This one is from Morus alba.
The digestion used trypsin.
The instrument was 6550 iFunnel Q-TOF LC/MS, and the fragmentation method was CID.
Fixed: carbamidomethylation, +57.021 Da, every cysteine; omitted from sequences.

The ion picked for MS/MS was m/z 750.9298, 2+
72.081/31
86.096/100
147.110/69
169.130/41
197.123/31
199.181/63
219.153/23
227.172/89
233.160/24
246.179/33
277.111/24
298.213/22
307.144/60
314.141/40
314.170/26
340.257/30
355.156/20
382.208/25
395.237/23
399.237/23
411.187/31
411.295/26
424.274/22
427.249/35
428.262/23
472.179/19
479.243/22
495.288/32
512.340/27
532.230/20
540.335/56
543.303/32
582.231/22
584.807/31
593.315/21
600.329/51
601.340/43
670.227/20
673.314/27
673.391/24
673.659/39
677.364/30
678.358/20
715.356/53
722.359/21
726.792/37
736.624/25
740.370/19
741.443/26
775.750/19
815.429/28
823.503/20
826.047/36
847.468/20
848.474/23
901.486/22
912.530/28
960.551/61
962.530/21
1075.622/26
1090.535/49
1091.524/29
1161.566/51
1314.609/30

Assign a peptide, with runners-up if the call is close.
LLLAEFVDPQEVK, probability 0.90

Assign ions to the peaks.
{"immonium V": 72.08, "immonium L/I": 86.10, "y1": 147.11, "a2": 199.18, "b2": 227.17, "y2": 246.18, "internal LAE": 314.17, "b3": 340.26, "internal PQE": 355.16, "b4": 411.30, "internal LLAE": 427.25, "a5": 512.34, "b5": 540.34, "y5": 600.33, "y6": 715.36, "b8": 901.49, "y9": 1090.54, "y10": 1161.57}

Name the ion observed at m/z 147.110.
Peak m/z 147.110 -> y1: the last residue (K), charge 1+.

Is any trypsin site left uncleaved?
None.

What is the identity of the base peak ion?
The peak at m/z 86.096 is the ion immonium L/I, which here means the immonium ion of leucine or isoleucine.